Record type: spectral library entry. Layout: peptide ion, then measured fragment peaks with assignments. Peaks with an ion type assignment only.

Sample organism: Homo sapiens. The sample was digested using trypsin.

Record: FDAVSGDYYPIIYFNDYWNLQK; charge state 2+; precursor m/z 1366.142
<peaks>
263.102 | 31 b2,
334.142 | 33 b3,
388.257 | 36 y3,
502.290 | 39 y4,
692.295 | 26 b7,
837.345 | 55 b8-18,
851.448 | 42 y6,
855.348 | 43 b8,
990.425 | 28 a9,
1000.410 | 74 b9-18,
1018.413 | 262 b9,
1080.523 | 58 y8,
1227.565 | 60 y9,
1390.630 | 29 y10,
1503.713 | 79 y11,
2731.278 | 999 prec
</peaks>
Confidence: confident

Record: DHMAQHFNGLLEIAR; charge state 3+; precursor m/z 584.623
<peaks>
253.088 | 155 b2,
359.236 | 59 y3,
360.647 | 41 b6^2,
384.129 | 45 b3,
434.181 | 38 b7^2,
488.276 | 167 y4,
519.711 | 45 b9^2,
578.940 | 65 prec-17^3,
601.361 | 265 y5,
632.788 | 55 b11^2,
684.869 | 119 y12^2,
720.283 | 143 b6,
741.887 | 47 y13-17^2,
750.379 | 68 y13^2,
771.470 | 113 y7,
885.505 | 150 y8,
981.396 | 88 b8,
1032.573 | 82 y9,
1636.821 | 200 y14,
1751.852 | 999 prec
</peaks>
Confidence: confident

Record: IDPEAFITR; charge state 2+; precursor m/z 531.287
<peaks>
259.136 | 47 y2-17,
372.225 | 59 y3-17,
389.252 | 173 y3,
417.231 | 437 y7^2,
536.318 | 310 y4,
607.352 | 999 y5,
736.394 | 693 y6,
833.448 | 667 y7,
948.483 | 191 y8
</peaks>
Confidence: confident

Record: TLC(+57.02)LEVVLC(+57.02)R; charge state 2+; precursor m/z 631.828
<peaks>
335.147 | 116 y2,
357.156 | 94 b3-18,
375.162 | 286 b3,
403.158 | 136 C(+57.02)LE internal,
448.225 | 344 y3,
524.762 | 204 y8^2,
530.278 | 58 y4-17,
547.295 | 706 y4,
599.278 | 46 b5-18,
617.286 | 58 b5,
622.818 | 64 prec-18^2,
646.365 | 877 y5,
698.357 | 35 b6-18,
716.360 | 65 b6,
775.405 | 999 y6,
870.478 | 42 y7-18,
888.487 | 717 y7,
1048.518 | 783 y8,
1161.609 | 151 y9
</peaks>
Confidence: confident